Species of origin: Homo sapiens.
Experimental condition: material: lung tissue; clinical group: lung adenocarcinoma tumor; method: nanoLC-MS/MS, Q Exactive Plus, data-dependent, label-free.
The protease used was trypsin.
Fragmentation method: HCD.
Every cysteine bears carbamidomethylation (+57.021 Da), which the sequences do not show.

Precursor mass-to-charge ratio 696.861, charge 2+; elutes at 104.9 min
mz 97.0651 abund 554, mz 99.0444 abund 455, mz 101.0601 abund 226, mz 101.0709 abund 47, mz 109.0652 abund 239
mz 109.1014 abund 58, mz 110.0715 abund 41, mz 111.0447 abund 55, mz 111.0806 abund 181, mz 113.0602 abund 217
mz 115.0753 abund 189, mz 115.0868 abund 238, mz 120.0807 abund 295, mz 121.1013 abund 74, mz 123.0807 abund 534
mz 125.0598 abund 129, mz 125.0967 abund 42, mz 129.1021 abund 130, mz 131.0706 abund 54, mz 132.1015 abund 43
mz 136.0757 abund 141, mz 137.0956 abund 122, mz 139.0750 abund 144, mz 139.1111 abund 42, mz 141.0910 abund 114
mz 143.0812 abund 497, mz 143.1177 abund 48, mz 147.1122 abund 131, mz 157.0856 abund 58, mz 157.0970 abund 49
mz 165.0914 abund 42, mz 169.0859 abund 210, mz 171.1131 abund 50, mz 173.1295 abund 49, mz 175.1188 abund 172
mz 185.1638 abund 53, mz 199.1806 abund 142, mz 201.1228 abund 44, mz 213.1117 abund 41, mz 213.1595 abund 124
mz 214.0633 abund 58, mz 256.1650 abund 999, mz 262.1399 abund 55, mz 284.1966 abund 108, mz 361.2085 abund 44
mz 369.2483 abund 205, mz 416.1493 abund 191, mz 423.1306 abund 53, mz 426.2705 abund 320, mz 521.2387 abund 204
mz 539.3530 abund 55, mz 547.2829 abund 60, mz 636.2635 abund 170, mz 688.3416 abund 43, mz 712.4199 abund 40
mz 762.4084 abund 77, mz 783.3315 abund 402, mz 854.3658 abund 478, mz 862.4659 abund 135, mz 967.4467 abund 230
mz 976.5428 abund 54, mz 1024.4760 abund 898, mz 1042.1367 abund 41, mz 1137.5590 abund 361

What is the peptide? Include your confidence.
1) (+43.01)-VIIGLAFDCVDK (99%)

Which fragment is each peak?
115.09 -> a1, 120.08 -> immonium F, 129.10 -> y1-H2O, 143.08 -> b1, 143.12 -> int. IG-CO, 147.11 -> y1, 171.11 -> int. IG, 256.17 -> b2, 262.14 -> y2, 284.20 -> int. IIG, 361.21 -> y3, 369.25 -> b3, 423.13 -> int. FDC, 426.27 -> b4, 521.24 -> y4, 539.35 -> b5, 636.26 -> y5, 688.34 -> prec-NH3++, 783.33 -> y6, 854.37 -> y7, 967.45 -> y8, 1024.48 -> y9, 1137.56 -> y10